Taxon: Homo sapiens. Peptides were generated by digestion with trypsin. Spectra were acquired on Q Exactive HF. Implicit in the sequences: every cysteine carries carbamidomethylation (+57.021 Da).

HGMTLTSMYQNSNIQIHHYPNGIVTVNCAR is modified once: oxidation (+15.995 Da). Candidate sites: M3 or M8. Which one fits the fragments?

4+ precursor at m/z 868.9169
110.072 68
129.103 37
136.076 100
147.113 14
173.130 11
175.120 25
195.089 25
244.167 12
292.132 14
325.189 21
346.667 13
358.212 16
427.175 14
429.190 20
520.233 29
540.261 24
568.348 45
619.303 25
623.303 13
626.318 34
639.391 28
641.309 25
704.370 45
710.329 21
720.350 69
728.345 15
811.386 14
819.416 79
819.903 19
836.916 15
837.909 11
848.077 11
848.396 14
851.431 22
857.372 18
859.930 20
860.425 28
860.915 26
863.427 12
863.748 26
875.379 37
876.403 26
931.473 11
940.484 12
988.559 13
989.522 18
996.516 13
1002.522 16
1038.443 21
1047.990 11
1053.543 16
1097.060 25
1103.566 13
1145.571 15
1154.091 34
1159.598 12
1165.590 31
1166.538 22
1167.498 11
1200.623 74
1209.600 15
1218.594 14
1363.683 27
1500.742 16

Supporting ion data: b5 at 540.261, b6 at 641.309 and b7 at 728.345. Fit: M8, not M3. The peptide is HGMTLTSM(ox)YQNSNIQIHHYPNGIVTVNCAR; the site is M8.

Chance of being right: 99%
Matched peaks:
110.072 immonium H
136.076 immonium Y
175.120 y1
195.089 b2
292.132 internal-YQ
427.175 b4
429.190 b8-H2O^2
520.233 y4
540.261 b5
619.303 y5
623.303 b6-H2O
641.309 b6
710.329 b7-H2O
720.350 y6
728.345 b7
811.386 b8-CH4SO
819.416 y7
857.372 b8-H2O
875.379 b8
931.473 y16-NH3^2
989.522 y9
996.516 y17^2
1038.443 b9
1053.543 y18^2
1097.060 y19^2
1103.566 y10
1145.571 y20-NH3^2
1154.091 y20^2
1200.623 y11
1209.600 y21-NH3^2
1363.683 y12
1500.742 y13